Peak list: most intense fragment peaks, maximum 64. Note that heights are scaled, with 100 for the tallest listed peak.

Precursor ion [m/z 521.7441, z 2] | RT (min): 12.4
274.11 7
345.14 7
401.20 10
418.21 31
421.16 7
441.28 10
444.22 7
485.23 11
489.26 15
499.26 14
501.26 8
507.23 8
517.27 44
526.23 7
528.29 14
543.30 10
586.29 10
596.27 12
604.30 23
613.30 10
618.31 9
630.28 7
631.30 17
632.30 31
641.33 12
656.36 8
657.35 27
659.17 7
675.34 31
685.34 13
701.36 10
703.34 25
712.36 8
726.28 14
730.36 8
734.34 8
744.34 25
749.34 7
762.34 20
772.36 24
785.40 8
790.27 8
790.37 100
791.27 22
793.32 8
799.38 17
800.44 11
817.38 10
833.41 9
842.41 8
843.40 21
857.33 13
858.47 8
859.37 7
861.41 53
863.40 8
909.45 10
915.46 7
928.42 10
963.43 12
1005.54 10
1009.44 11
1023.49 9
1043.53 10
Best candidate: GTKMVSADAY, 99%
Molecular formula: C44H71N11O16S
Mass error: -6.2 ppm
Cleavages seen: 6 of 9
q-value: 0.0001
Observed mass: 1041.474 Da
Annotation:
790.37 → b8
861.41 → b9
517.27 → b5
675.34 → b7
418.21 → b4
772.36 → b8-H2O
604.30 → b6
843.40 → b9-H2O
499.26 → b5-H2O
586.29 → b6-H2O
833.41 → a9
345.14 → SADA internal
421.16 → y4-H2O
274.11 → SAD internal

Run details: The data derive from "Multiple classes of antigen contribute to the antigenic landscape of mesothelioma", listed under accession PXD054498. The biological material was derived from Homo sapiens. Sample conditions: material: pleural effusion cells; clinical group: epithelioid malignant pleural mesothelioma; extract: HLA class I peptides (W6/32 immunoprecipitation). Protease digestion: not performed. Measured on Bruker Daltonics timsTOF series.